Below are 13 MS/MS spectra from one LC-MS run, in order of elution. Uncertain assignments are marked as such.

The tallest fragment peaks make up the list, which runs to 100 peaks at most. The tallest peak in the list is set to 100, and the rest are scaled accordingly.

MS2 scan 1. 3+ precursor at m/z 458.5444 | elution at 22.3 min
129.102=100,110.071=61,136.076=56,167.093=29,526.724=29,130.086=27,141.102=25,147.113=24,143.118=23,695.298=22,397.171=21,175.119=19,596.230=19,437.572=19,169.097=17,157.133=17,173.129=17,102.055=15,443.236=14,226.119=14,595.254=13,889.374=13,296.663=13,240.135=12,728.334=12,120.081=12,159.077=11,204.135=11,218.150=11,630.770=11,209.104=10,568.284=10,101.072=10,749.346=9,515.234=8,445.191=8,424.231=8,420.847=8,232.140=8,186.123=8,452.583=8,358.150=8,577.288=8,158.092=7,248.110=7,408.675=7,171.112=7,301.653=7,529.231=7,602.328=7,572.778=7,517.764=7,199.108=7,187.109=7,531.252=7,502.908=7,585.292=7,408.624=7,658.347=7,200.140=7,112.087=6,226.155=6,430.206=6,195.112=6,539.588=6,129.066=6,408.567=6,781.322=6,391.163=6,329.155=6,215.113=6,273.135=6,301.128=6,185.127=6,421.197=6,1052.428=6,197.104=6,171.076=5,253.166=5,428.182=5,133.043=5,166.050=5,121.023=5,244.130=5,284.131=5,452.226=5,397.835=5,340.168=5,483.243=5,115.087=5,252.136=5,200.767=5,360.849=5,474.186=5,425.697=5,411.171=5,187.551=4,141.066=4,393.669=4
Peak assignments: 175.119 -> y1 +R | 596.230 -> y4 +C[+57.0215]C[+57.0215]T | 695.298 -> y5 +V | 889.374 -> y6 +H[+57.0215] | 445.191 -> y6(2+) | 1052.428 -> y7 +Y | 526.724 -> y7(2+) | 595.254 -> y8(2+) +H | 397.171 -> y8(3+) | 630.770 -> y9(2+) +A | 420.847 -> y9(3+) | 185.127 -> b2 +LA | 340.168 -> b5(2+) +HYH[+57.0215] | 158.092 -> y1-17 | 157.133 -> a2 | 110.071 -> imm H | 112.087 -> imm R-17 | 133.043 -> imm C(cam) | 136.076 -> imm Y
Proposed peptide: LAHYH[+57.0215]VC[+57.0215]C[+57.0215]TR
Match probability: 0.90
Elemental formula: C57H88N20O16S2
Explained intensity: 29%
Source protein: Bifunctional UDP-N-acetylglucosamine 2-epimerase/N-acetylmannosamine kinase (GNE, A0A5F5PZU5)

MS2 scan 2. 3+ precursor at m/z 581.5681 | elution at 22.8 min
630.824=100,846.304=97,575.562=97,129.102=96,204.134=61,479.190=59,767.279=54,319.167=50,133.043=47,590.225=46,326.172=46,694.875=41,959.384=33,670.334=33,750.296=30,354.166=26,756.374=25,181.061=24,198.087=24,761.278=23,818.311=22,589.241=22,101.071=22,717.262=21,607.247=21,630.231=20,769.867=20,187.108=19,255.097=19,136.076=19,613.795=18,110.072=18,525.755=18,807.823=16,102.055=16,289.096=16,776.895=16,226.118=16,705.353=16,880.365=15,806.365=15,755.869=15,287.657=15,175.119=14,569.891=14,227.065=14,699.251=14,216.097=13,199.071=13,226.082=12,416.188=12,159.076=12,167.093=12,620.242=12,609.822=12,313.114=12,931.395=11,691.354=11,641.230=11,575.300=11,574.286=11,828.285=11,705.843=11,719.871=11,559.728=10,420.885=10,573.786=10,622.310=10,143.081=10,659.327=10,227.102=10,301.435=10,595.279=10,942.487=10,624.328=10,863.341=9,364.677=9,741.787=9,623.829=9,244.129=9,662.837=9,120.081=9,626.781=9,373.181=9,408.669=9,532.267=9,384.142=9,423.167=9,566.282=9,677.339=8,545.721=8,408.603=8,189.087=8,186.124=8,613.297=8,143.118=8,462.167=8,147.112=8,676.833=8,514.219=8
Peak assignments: 204.134 -> y1 +K[+57.0215] | 319.167 -> y2 +D | 479.190 -> y3 +C[+57.0215] | 607.247 -> y4 +Q | 767.279 -> y5 +C[+57.0215] | 384.142 -> y5(2+) | 880.365 -> y6 +L | 626.781 -> y9(2+) +RSE | 750.296 -> y11(2+) +SC[+57.0215] | 807.823 -> y12(2+) +D | 863.341 -> b7 | 186.124 -> y1-18 | 187.108 -> y1-17 | 462.167 -> y3-17 | 589.241 -> y4-18 | 590.225 -> y4-17 | 741.787 -> y11-17(2+) | 226.082 -> b2-18 | 227.065 -> b2-17 | 313.114 -> b3-18 | 630.231 -> b5-17 | 717.262 -> b6-17 | 846.304 -> b7-17 | 423.167 -> b7-18(2+) | 959.384 -> b8-17 | 559.728 -> b9-18(2+) | 761.278 -> b12-18(2+) | 101.071 -> a1 | 216.097 -> a2 | 575.562 -> prec-18(3+) | 289.096 -> internal C[+57.0215]Q | 373.181 -> internal RSE | 102.055 -> imm E | 133.043 -> imm C(cam)
Proposed peptide: QDSC[+57.0215]RSELC[+57.0215]QC[+57.0215]DK[+57.0215]
Match probability: 0.55
Also possible: QDSC[+57.0215]RSELC[+57.0215]QC[+57.0215]D[+57.0215]K (confidence 0.15)

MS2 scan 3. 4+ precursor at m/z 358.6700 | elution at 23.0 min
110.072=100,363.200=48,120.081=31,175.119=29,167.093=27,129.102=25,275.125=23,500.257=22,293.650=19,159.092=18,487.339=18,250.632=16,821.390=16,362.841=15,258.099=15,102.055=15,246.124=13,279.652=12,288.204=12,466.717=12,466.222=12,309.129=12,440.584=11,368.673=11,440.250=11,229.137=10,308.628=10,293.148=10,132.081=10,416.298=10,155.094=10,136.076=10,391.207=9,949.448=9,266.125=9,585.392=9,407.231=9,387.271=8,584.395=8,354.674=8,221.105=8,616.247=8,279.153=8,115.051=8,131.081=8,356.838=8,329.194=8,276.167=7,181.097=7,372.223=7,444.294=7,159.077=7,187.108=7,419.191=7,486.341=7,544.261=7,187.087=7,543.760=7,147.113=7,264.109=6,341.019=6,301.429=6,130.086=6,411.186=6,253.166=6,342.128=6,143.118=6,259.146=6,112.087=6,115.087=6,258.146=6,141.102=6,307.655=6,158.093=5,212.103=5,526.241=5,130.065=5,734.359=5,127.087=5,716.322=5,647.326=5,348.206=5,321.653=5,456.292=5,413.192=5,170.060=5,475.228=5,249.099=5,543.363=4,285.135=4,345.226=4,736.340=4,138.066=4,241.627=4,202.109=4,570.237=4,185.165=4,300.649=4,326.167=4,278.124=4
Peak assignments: 175.119 -> y1 +R | 276.167 -> y2 +T | 363.200 -> y3 +S | 500.257 -> y4 +H | 250.632 -> y4(2+) | 647.326 -> y5 +F | 734.359 -> y6 +S | 821.390 -> y7 +S | 949.448 -> y8 +Q | 475.228 -> y8(2+) | 543.760 -> y9(2+) +H | 362.841 -> y9(3+) | 159.077 -> b2 +AS | 158.093 -> y1-17 | 241.627 -> y4-18(2+) | 466.222 -> y8-18(2+) | 466.717 -> y8-17(2+) | 131.081 -> a2 | 110.072 -> imm H | 112.087 -> imm R-17 | 120.081 -> imm F | 159.092 -> imm W | 544.261 -> y9(2+) 13C
Proposed peptide: ASWHQSSFHSTR isolated at M+1
Match probability: 0.99
Elemental formula: C62H87N21O19
Explained intensity: 38%
Source protein: Plakophilin-2 (PKP2, A0A3Q2GT10)

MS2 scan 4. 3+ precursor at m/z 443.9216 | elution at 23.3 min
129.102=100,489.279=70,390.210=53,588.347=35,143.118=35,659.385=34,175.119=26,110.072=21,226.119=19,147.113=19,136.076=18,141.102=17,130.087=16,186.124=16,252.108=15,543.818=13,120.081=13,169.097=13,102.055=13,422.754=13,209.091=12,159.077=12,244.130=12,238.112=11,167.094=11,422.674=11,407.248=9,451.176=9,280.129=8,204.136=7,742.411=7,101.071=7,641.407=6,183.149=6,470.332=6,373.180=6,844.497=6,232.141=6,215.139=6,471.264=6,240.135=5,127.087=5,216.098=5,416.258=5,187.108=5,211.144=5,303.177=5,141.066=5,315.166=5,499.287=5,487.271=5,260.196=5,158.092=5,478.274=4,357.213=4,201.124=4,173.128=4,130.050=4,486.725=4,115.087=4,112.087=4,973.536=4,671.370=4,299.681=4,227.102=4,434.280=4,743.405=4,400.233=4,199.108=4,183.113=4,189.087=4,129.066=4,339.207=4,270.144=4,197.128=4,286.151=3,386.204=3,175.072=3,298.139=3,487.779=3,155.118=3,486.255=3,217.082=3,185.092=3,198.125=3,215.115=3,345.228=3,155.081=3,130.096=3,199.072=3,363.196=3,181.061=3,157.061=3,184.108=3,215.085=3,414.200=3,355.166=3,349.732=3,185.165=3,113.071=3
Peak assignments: 175.119 -> y1 +R | 303.177 -> y2 +Q | 390.210 -> y3 +S | 489.279 -> y4 +V | 588.347 -> y5 +V | 659.385 -> y6 +A | 844.497 -> y7 +K[+57.0215] | 422.754 -> y7(2+) | 973.536 -> y8 +E | 487.271 -> y8(2+) | 543.818 -> y9(2+) +I | 244.130 -> b2 +DK | 357.213 -> b3 +I | 486.255 -> b4 +E | 671.370 -> b5 +K[+57.0215] | 742.411 -> b6 +A | 158.092 -> y1-17 | 286.151 -> y2-17 | 373.180 -> y3-17 | 471.264 -> y4-18 | 478.274 -> y8-18(2+) | 226.119 -> b2-18 | 227.102 -> b2-17 | 339.207 -> b3-18 | 363.196 -> b6-17(2+) | 315.166 -> internal VSQ | 386.204 -> internal EK[+57.0215]A | 499.287 -> internal IEK[+57.0215]A | 101.071 -> imm Q | 102.055 -> imm E | 112.087 -> imm R-17
Proposed peptide: DKIEK[+57.0215]AVVSQR
Match probability: 0.90
Elemental formula: C56H100N18O19
Explained intensity: 40%

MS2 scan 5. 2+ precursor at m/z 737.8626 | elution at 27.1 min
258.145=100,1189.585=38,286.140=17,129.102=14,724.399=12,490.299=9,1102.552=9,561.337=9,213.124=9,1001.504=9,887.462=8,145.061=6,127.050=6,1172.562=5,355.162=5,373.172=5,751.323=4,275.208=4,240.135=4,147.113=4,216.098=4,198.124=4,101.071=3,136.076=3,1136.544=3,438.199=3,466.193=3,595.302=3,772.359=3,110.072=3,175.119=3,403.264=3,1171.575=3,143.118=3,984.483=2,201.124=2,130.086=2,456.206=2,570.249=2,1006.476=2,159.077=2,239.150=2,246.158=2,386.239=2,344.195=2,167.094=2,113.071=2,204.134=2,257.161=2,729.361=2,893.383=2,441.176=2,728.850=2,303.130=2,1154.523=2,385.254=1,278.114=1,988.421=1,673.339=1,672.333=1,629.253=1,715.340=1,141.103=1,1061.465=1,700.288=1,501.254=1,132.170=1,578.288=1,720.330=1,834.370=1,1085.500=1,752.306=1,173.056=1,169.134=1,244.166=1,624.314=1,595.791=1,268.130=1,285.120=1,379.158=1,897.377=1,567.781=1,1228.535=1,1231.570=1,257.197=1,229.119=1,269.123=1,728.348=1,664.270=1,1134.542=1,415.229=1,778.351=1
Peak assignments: 147.113 -> y1 +K | 275.208 -> y2 +K | 403.264 -> y3 +Q | 490.299 -> y4 +S | 561.337 -> y5 +A | 724.399 -> y6 +Y | 887.462 -> y7 +Y | 1001.504 -> y8 +N | 501.254 -> y8(2+) | 1102.552 -> y9 +T | 1189.585 -> y10 +S | 595.302 -> y10(2+) | 286.140 -> b2 +D[+57.0215]I | 373.172 -> b3 +S | 751.323 -> b6 +TNY | 129.102 -> y1-18 | 130.086 -> y1-17 | 257.197 -> y2-18 | 385.254 -> y3-18 | 386.239 -> y3-17 | 984.483 -> y8-17 | 1171.575 -> y10-18 | 1172.562 -> y10-17 | 268.130 -> b2-18 | 355.162 -> b3-18 | 456.206 -> b4-18 | 570.249 -> b5-18 | 145.061 -> a1 | 258.145 -> a2 | 728.850 -> prec-18(2+) | 159.077 -> internal AS | 201.124 -> internal IS | 216.098 -> internal TN | 257.161 -> internal QK | 278.114 -> internal NY | 285.120 -> internal STN-18 | 303.130 -> internal STN | 344.195 -> internal SQK | 379.158 -> internal TNY | 415.229 -> internal ASQK | 441.176 -> internal NYY | 466.193 -> internal STNY | 101.071 -> imm Q | 136.076 -> imm Y
Proposed peptide: D[+57.0215]ISTNYYASQKK
Match probability: 0.50
Also possible: [+57.0215]-DISTNYYASQKK (confidence 0.40)

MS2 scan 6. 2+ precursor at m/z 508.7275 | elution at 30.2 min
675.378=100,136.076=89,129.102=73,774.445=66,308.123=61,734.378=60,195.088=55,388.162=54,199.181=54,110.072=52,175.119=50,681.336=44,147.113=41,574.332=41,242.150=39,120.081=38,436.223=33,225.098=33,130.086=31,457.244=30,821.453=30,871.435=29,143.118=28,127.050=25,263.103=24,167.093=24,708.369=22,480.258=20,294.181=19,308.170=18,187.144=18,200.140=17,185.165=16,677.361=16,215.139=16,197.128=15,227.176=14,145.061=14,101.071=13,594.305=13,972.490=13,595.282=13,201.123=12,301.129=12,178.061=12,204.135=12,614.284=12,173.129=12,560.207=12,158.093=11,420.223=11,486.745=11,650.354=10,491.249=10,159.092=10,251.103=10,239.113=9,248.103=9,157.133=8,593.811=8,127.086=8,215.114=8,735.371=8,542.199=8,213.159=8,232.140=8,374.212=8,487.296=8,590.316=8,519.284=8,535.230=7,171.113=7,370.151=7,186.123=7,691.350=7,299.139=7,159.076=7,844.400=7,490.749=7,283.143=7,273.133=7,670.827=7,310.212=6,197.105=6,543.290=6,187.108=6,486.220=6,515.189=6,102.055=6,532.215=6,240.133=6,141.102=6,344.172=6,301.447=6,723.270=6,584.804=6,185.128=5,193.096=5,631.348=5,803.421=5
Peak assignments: 147.113 -> y1 +K | 294.181 -> y2 +F | 457.244 -> y3 +Y | 594.305 -> y4 +H | 681.336 -> y5 +S | 844.400 -> y6 +Y | 560.207 -> b4 | 723.270 -> b5 +Y | 129.102 -> y1-18 | 130.086 -> y1-17 | 542.199 -> b4-18 | 145.061 -> a1 | 308.123 -> a2 | 532.215 -> a4 | 370.151 -> internal YSH-18 | 388.162 -> internal YSH | 535.230 -> internal SHYF | 110.072 -> imm H | 120.081 -> imm F | 136.076 -> imm Y
Proposed peptide: D[+57.0215]YSHYFK
Match probability: 0.45
Also possible: [+57.0215]-DYSHYFK (confidence 0.25)

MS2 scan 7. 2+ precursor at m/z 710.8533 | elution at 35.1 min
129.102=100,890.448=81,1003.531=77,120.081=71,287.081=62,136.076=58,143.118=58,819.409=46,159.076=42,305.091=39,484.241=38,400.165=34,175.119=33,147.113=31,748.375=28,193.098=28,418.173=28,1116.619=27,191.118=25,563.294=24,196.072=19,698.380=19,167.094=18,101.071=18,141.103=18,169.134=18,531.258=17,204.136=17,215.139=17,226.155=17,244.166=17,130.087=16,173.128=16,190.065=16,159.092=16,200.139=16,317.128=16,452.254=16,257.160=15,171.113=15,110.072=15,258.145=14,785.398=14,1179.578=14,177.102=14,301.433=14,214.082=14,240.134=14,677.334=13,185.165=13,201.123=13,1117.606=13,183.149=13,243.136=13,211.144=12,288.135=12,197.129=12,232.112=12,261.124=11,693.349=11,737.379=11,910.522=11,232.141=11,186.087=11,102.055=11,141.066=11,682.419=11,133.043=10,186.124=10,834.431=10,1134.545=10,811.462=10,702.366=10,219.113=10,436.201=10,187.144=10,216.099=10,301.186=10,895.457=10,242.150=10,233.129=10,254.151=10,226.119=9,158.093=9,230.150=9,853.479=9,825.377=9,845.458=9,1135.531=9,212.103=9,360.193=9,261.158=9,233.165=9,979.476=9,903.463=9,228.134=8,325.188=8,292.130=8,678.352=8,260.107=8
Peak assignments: 175.119 -> y1 +R | 232.141 -> y2 +G | 563.294 -> y5 +PAY | 677.334 -> y6 +N | 748.375 -> y7 +A | 819.409 -> y8 +A | 890.448 -> y9 +A | 1003.531 -> y10 +L | 1116.619 -> y11 +I | 305.091 -> b2 +[+57.0215]-C[+57.0215]S | 418.173 -> b3 +I | 531.258 -> b4 +L | 158.093 -> y1-17 | 287.081 -> b2-18 | 400.165 -> b3-18 | 190.065 -> a1 | 292.130 -> internal AYG | 133.043 -> imm C(cam) | 136.076 -> imm Y
Proposed peptide: [+57.0215]-C[+57.0215]SILAAANPAYGR
Match probability: 0.75

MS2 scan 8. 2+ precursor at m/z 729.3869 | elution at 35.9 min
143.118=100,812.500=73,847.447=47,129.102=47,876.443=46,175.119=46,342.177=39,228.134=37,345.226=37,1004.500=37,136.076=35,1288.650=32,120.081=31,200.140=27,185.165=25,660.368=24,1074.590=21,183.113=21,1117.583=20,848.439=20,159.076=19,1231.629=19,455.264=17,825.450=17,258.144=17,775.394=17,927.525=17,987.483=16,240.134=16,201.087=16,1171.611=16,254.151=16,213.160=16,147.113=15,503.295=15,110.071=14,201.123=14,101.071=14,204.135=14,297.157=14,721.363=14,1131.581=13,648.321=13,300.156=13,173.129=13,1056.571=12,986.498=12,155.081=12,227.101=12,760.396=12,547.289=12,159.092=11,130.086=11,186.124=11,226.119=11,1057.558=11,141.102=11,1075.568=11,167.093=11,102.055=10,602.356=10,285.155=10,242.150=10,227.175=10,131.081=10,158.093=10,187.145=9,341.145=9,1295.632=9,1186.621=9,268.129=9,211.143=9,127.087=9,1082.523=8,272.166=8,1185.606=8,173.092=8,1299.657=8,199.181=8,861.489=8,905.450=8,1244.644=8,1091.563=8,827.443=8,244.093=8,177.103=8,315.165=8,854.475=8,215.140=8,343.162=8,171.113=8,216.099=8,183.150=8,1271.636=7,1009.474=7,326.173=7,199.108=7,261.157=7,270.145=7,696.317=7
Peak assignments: 175.119 -> y1 +R | 503.295 -> y4 +QSL | 602.356 -> y5 +V | 812.500 -> y7 +PL | 927.525 -> y8 +D | 1056.571 -> y9 +E | 1185.606 -> y10 +E | 201.123 -> b2 +LS | 1082.523 -> b10 | 158.093 -> y1-17 | 455.264 -> y8-18(2+) | 183.113 -> b2-18 | 254.151 -> b3-18 | 173.129 -> a2 | 101.071 -> imm Q | 102.055 -> imm E
Proposed peptide: LSAEEDPLVQSLR isolated at M+1
Match probability: 0.99
Elemental formula: C62H105N17O23
Explained intensity: 18%
Source protein: Terpene cyclase/mutase family member (LSS, A0A5F5PKW5)

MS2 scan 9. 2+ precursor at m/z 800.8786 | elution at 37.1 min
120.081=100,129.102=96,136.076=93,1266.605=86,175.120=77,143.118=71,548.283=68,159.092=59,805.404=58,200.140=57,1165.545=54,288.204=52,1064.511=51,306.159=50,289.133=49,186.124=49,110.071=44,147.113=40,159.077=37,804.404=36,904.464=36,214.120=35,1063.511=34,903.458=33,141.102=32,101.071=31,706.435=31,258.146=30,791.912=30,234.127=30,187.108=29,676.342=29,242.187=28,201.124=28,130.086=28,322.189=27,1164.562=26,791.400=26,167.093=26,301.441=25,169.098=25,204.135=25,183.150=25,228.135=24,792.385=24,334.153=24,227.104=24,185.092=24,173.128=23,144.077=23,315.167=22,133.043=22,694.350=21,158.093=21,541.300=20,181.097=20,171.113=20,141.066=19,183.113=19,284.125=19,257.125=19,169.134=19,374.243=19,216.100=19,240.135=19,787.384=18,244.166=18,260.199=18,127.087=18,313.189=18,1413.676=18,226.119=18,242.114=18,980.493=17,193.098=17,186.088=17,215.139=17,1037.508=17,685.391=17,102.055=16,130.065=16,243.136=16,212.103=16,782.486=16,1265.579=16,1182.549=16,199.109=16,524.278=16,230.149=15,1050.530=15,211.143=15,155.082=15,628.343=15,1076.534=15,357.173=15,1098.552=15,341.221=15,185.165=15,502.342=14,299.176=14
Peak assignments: 175.120 -> y1 +R | 322.189 -> y2 +F | 548.283 -> y4 +PE | 676.342 -> y5 +Q | 804.404 -> y6 +Q | 903.458 -> y7 +V | 1063.511 -> y8 +C[+57.0215] | 1164.562 -> y9 +T | 1265.579 -> y10 +T | 334.153 -> b2 +WF | 158.093 -> y1-17 | 787.384 -> y6-17 | 306.159 -> a2 | 101.071 -> imm Q | 102.055 -> imm E | 120.081 -> imm F | 133.043 -> imm C(cam) | 159.092 -> imm W | 805.404 -> y6 13C | 904.464 -> y7 13C | 1064.511 -> y8 13C
Proposed peptide: WFTTC[+57.0215]VQQPEFR isolated at M+2
Match probability: 0.99
Elemental formula: C73H103N19O20S
Explained intensity: 28%
Source protein: Valine--tRNA ligase (VARS1, F6UXK2)

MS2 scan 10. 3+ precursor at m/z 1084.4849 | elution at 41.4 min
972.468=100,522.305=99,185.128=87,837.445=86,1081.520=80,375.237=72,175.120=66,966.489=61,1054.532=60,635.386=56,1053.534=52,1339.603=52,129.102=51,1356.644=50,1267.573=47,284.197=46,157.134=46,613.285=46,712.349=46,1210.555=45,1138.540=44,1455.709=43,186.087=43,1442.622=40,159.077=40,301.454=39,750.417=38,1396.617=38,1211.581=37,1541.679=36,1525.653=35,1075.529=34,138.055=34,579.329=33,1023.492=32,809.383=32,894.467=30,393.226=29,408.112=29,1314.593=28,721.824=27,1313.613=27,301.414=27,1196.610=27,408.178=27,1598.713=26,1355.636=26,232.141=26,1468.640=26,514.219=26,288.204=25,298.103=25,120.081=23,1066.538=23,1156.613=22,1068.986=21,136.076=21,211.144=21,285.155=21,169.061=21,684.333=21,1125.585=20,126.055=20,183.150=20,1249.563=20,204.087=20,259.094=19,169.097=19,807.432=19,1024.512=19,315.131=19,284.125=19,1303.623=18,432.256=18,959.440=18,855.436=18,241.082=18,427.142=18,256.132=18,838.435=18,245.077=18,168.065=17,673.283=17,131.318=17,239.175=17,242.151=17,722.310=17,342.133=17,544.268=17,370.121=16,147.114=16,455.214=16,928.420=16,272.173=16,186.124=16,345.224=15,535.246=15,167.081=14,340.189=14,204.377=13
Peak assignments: 175.120 -> y1 +R | 288.204 -> y2 +I | 375.237 -> y3 +S | 522.305 -> y4 +F | 635.386 -> y5 +I | 750.417 -> y6 +D | 837.445 -> y7 +S | 966.489 -> y8 +E | 1138.540 -> y9 +D[+57.0215] | 1267.573 -> y10 +E | 1396.617 -> y11 +E | 1525.653 -> y12 +E | 185.128 -> b2 +AL | 284.197 -> b3 +V | 809.383 -> b7 | 972.468 -> b8 +Y | 1442.622 -> b12 | 721.824 -> b12(2+) | 1541.679 -> b13 +V | 1598.713 -> b14 +G | 928.420 -> b16(2+) +QE | 1249.563 -> y10-18 | 157.134 -> a2 | 285.155 -> internal VGQ | 315.131 -> internal GQE | 342.133 -> internal PED | 120.081 -> imm F | 136.076 -> imm Y
Proposed peptide: ALVLDC[+57.0215]HYPEDEVGQEEED[+57.0215]ESDIFSIR
Match probability: 0.25
Also possible: ALVLDC[+57.0215]HYPEDEVGQEEE[+57.0215]DESDIFSIR (confidence 0.20); ALVLDC[+57.0215]HYPEDEVGQEE[+57.0215]EDESDIFSIR (confidence 0.15); ALVLDC[+57.0215]HYPEDEVGQE[+57.0215]EEDESDIFSIR (confidence 0.10)

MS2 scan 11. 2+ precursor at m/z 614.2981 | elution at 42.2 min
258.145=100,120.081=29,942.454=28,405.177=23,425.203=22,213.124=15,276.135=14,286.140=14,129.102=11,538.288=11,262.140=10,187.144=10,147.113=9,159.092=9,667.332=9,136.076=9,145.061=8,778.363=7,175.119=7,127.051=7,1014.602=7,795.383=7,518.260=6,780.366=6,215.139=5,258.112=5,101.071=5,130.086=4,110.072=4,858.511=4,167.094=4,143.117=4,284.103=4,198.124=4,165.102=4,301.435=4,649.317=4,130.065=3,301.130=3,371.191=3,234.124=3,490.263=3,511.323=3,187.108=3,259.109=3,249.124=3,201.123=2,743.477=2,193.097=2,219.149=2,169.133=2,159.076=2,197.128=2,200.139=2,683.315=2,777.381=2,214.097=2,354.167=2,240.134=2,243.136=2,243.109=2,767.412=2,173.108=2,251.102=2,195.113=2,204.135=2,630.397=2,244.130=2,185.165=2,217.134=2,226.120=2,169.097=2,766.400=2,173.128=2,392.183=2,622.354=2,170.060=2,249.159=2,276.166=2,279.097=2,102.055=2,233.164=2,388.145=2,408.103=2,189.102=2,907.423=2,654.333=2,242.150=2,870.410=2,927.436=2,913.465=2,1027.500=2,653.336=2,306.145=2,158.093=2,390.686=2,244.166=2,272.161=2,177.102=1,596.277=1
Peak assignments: 147.113 -> y1 +K | 262.140 -> y2 +D | 425.203 -> y3 +Y | 538.288 -> y4 +I | 667.332 -> y5 +E | 795.383 -> y6 +Q | 942.454 -> y7 +F | 286.140 -> b2 +[+57.0215]-DI | 129.102 -> y1-18 | 130.086 -> y1-17 | 244.130 -> y2-18 | 649.317 -> y5-18 | 777.381 -> y6-18 | 778.363 -> y6-17 | 145.061 -> a1 | 258.145 -> a2 | 215.139 -> internal EI-28 | 243.136 -> internal EI | 251.102 -> internal YD-28 | 276.135 -> internal FQ | 279.097 -> internal YD | 371.191 -> internal QEI | 392.183 -> internal IYD | 405.177 -> internal FQE | 518.260 -> internal IFQE | 101.071 -> imm Q | 102.055 -> imm E | 120.081 -> imm F | 136.076 -> imm Y
Proposed peptide: [+57.0215]-DIFQEIYDK
Match probability: 0.45
Also possible: D[+57.0215]IFQEIYDK (confidence 0.25)

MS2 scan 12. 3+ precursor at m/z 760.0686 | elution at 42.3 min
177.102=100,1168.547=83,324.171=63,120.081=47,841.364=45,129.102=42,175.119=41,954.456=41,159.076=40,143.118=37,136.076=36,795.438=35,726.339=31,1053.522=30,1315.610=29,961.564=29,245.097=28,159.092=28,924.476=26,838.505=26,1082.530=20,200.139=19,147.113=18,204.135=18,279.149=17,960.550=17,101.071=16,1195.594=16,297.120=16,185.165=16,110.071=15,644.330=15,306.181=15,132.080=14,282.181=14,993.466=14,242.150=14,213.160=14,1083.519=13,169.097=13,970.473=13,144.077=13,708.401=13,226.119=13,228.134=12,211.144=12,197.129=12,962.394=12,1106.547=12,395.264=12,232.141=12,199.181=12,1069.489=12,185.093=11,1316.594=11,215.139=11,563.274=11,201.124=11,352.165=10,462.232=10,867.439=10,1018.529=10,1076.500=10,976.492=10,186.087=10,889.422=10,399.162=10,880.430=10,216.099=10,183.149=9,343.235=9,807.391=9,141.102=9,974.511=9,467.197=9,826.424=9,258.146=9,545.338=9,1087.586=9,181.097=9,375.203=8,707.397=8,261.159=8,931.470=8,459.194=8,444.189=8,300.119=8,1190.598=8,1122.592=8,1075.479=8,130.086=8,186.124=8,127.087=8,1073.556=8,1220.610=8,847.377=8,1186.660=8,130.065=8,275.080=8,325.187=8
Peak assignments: 175.119 -> y1 +R | 462.232 -> y4 +ATD | 563.274 -> y5 +T | 726.339 -> y6 +Y | 841.364 -> y7 +D | 954.456 -> y8 +L | 1082.530 -> y9 +Q | 1195.594 -> y10 +L | 211.144 -> b2 +IP | 282.181 -> b3 +A | 395.264 -> b4 +L | 838.505 -> b8 | 1073.556 -> y19-18(2+) | 183.149 -> a2 | 101.071 -> imm Q | 136.076 -> imm Y
Proposed peptide: IPALLTTQPM[+15.9949]LQLDYTATDR isolated at M+1
Match probability: 0.99
Elemental formula: C100H165N25O33S
Explained intensity: 20%
Source protein: Fatty acid synthase (FASN, F7DDN1)

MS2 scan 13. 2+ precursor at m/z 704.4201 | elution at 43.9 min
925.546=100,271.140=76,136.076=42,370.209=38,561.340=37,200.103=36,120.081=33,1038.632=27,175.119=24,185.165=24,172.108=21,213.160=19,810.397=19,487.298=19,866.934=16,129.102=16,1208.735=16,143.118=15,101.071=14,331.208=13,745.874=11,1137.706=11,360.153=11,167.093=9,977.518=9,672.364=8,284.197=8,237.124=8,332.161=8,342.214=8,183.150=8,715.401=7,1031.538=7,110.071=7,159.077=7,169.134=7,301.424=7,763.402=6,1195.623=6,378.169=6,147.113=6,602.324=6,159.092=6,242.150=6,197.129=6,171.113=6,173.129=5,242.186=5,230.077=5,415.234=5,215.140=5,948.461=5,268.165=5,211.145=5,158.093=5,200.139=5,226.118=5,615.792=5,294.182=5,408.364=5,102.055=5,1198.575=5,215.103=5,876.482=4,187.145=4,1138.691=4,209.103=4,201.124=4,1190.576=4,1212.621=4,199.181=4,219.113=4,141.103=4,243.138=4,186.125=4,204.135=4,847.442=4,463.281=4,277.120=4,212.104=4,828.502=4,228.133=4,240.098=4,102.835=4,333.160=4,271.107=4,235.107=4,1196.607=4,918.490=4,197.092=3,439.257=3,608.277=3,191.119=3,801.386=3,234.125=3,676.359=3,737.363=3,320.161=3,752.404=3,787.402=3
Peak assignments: 175.119 -> y1 +R | 487.298 -> y4 +LAQ | 602.324 -> y5 +D | 828.502 -> y7 +IL | 925.546 -> y8 +P | 463.281 -> y8(2+) | 1038.632 -> y9 +L | 1137.706 -> y10 +V | 1208.735 -> y11 +A | 200.103 -> b2 +[+57.0215]-AA | 271.140 -> b3 +A | 370.209 -> b4 +V | 158.093 -> y1-17 | 101.071 -> a1 | 172.108 -> a2 | 342.214 -> a4 | 143.118 -> internal AV-28 | 171.113 -> internal AV | 183.150 -> internal LP-28 | 185.165 -> internal VL-28 | 211.145 -> internal LP | 213.160 -> internal VL | 242.150 -> internal AAV | 284.197 -> internal AVL | 439.257 -> internal PILD
Proposed peptide: [+57.0215]-AAAVLPILDLAQR
Match probability: 0.70

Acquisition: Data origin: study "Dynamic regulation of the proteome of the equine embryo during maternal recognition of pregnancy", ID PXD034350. The sample is from Equus caballus. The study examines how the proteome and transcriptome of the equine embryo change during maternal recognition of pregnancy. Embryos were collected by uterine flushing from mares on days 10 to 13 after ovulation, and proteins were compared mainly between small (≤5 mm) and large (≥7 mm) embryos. Recorded for this sample: material: embryo (conceptus). Digestion of the proteins employed trypsin. Fragmentation: HCD; instrument: Q Exactive HF.